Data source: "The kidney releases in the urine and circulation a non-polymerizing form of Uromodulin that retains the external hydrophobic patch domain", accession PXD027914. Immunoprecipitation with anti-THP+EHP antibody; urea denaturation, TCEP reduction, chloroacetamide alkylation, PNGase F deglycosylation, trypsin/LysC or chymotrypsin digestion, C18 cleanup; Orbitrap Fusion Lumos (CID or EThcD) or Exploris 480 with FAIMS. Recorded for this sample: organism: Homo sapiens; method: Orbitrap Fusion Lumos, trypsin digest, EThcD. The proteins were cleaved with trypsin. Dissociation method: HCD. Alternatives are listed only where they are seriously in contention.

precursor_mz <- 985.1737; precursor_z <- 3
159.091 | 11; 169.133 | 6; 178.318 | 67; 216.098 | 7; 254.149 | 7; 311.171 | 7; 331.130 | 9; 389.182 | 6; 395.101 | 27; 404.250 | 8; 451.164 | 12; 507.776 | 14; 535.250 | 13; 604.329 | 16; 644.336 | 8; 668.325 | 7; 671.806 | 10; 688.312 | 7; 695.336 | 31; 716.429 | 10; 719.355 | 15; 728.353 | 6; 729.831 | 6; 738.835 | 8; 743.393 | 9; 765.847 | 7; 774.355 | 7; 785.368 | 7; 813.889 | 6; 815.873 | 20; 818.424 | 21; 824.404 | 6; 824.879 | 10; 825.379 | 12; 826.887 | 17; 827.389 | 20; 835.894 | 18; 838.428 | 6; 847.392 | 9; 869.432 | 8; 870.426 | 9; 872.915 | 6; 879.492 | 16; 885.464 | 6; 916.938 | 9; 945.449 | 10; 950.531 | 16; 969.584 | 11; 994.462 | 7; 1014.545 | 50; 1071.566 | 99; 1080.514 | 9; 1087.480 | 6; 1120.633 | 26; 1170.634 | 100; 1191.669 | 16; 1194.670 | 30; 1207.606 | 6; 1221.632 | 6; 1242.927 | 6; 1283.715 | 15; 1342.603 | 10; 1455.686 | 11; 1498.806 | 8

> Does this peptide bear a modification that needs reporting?
No modification to report.

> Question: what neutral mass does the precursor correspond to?
With 1.00728 as the proton mass, (m/z − 1.00728) × 3 = 2952.499 Da.

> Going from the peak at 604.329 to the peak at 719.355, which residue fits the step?
That is a gap of 115.026, so it matches aspartate (D) (residue mass 115.027).

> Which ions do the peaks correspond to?
y4 at 404.250, y6 at 604.329, y7 at 719.355, y8 at 818.424, y10 at 1014.545, y10^2+ at 507.776, y11 at 1071.566, y12 at 1170.634, y13 at 1283.715, y15 at 1498.806, b4 at 535.250, b7 at 847.392, b8 at 994.462, b11 at 1342.603, b11^2+ at 671.806, b12 at 1455.686, b12^2+ at 728.353, b13^2+ at 785.368, b14^2+ at 835.894, b14-H2O^2+ at 826.887, internal SQ at 216.098, internal VGP at 254.149, b14-H2O^2+ 13C at 827.389

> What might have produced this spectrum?
YKQDPSQFYNALNTIVGPVVDAEGISK [0.99]

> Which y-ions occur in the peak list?
y4, y6, y7, y8, y10, y11, y12, y13 and y15.

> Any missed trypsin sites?
Number missed: 1, directly after K2.